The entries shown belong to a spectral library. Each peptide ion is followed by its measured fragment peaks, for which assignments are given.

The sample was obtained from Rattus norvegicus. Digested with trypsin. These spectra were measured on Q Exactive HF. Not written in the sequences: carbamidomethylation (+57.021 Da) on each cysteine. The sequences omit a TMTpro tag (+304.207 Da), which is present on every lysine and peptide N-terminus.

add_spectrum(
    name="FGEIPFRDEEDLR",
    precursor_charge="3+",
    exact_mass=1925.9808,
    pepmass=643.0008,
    peaks=[(112.087,2,"imm(R-17)"),(115.087,2),(116.070,2),(120.081,3,"imm(F)"),(156.113,3),(158.092,5,"y(1)-17"),(175.119,20,"y(1)"),(217.133,2),(230.170,2),(262.149,2),(271.177,5,"y(2)-17"),(288.203,100,"y(2)"),(305.214,2,"whole tag"),(384.203,2),(403.230,3,"y(3)"),(452.283,3,"b(1)"),(509.304,4,"b(2)"),(532.273,2,"y(4)"),(589.288,2),(610.352,3,"a(3)"),(638.347,22,"b(3)"),(661.315,6,"y(5)"),(751.431,10,"b(4)"),(776.342,4,"y(6)"),(872.342,3),(889.367,6),(915.417,2,"y(7)-17"),(1002.452,8),(1062.485,3,"y(8)-17"),(1106.545,2),(1111.561,2),(1116.532,6),(1134.544,2),(1142.515,2),(1159.537,19,"y(9)-17"),(1188.516,3),(1266.679,3,"b(8)"),(1289.649,10,"y(10)"),(1363.630,2),(1369.647,2),(1395.724,2,"b(9)"),(1406.673,3),(1408.667,2),(1412.689,3),(1458.685,3,"y(12)-17"),(1461.630,3),(1466.655,2),(1475.715,2,"y(12)"),(1479.656,28),(1483.671,37),(1507.653,4),(1512.668,3),(1524.766,4,"b(10)"),(1567.807,6),(1621.780,2,"b(11)-18"),(1639.791,58,"b(11)"),(1697.827,2),(1748.825,6),(1752.850,4),(1755.854,2),(1766.851,39),(1770.865,43),(1797.856,4),(1926.988,31,"precursor")]
)
Match confidence: confident

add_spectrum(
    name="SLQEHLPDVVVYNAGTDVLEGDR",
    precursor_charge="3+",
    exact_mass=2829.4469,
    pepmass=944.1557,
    peaks=[(110.071,46,"imm(H)"),(136.076,3,"imm(Y)"),(138.055,9),(163.060,2),(168.065,3),(175.119,9,"y(1)"),(186.076,2),(204.087,8),(213.087,8,"int. PD"),(230.170,3),(284.160,3),(312.156,15,"int. PDV"),(323.225,3),(347.167,7,"y(3)"),(383.229,4),(392.246,3,"b(1)"),(411.224,10,"int. PDVV"),(451.320,3),(476.209,2,"y(4)"),(505.330,6,"b(2)"),(510.292,3,"int. PDVVV"),(548.373,8),(579.379,2),(589.294,3,"y(5)"),(633.389,17,"b(3)"),(649.345,2),(688.362,17,"y(6)"),(734.437,6,"a(4)"),(762.432,69,"b(4)"),(803.390,3,"y(7)"),(841.390,2),(871.495,38,"a(5)"),(877.459,6),(899.490,100,"b(5)"),(904.436,3,"y(8)"),(961.458,18,"y(9)"),(976.527,6),(984.580,14,"a(6)"),(994.562,2,"b(6)-18"),(1012.575,60,"b(6)"),(1032.495,15,"y(10)"),(1089.612,2),(1129.513,4,"y(11)-17"),(1146.539,23,"y(11)"),(1224.654,31,"b(8)"),(1292.578,3,"y(12)-17"),(1295.729,11,"a(9)"),(1309.602,40,"y(12)"),(1323.723,26,"b(9)"),(1394.797,4,"a(10)"),(1408.671,29,"y(13)"),(1422.792,27,"b(10)"),(1507.740,15,"y(14)"),(1521.859,15,"b(11)"),(1606.809,9,"y(15)"),(1721.833,3,"y(16)"),(1763.848,4),(1798.974,11,"b(13)"),(1800.867,3,"y(17)-18"),(1818.887,39,"y(17)"),(1823.964,4),(1887.097,4),(1915.184,4),(2674.577,2)]
)
Match confidence: confident